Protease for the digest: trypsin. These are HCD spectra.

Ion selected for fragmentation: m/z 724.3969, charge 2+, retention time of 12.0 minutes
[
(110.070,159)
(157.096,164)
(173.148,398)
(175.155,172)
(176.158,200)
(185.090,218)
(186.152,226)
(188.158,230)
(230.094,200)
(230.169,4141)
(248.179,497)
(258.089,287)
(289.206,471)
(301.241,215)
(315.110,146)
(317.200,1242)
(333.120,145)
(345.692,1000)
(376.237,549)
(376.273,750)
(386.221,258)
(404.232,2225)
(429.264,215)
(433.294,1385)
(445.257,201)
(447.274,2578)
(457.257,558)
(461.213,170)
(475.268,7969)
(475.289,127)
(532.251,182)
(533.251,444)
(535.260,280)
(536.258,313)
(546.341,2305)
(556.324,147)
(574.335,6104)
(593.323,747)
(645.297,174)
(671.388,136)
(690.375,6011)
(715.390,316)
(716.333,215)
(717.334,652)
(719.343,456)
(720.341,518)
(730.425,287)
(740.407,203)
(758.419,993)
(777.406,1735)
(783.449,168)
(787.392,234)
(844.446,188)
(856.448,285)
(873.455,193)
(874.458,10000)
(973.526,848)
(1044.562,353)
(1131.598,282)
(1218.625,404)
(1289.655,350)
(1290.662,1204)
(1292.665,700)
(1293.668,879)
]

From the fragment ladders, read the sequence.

The 2+ precursor ion, m/z 724.3969, has neutral mass 1446.779 Da.

The y series goes from the C-terminus, and its starting value is water plus a proton (19.018):
y1 376.273: +357.255 = K(+229.16)
y2 433.294: +57.021 = G
y3 593.323: +160.029 = C(+57.02)
y4 690.375: +97.052 = P
y5 777.406: +87.031 = S
y6 874.458: +97.052 = P
y7 973.526: +99.068 = V
y8 1044.562: +71.036 = A
y9 1131.598: +87.036 = S
MH+ - last y ion: 316.19 = S with the terminal +229.16

From the N-terminus, the b series, with one proton (1.007) as its origin:
b1 317.200: +316.193 = S with the terminal +229.16
b2 404.232: +87.032 = S
b3 475.268: +71.036 = A
b4 574.335: +99.067 = V
b5 671.388: +97.053 = P
b6 758.419: +87.031 = S

Assigned peptide (+229.16)-SSAVPSPC(+57.02)GK(+229.16), theoretical mass 1446.791 Da.

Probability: 99%
Interpreted peaks: 874.458 = y6+ | 475.268 = b3+ | 574.335 = b4+ | 690.375 = y4+ | 230.169 = whole tag | 447.274 = a3+ | 546.341 = a4+ | 404.232 = b2+ | 777.406 = y5+ | 433.294 = y2+ | 317.200 = b1+ | 758.419 = b6+ | 973.526 = y7+ | 376.273 = y1+ | 593.323 = y3+ | 457.257 = b3-H2O+ | 376.237 = a2+ | 289.206 = a1+ | 1044.562 = y8+ | 715.390 = precursor-H2O++ | 258.089 = internal-PC(+57.02) | 730.425 = a6+ | 856.448 = y6-H2O+ | 1131.598 = y9+ | 386.221 = b2-H2O+ | 185.090 = internal-PS | 740.407 = b6-H2O+ | 230.094 = internal-PC(+57.02)-CO | 157.096 = internal-PS-CO | 556.324 = b4-H2O+ | 315.110 = internal-PC(+57.02)G | 671.388 = b5+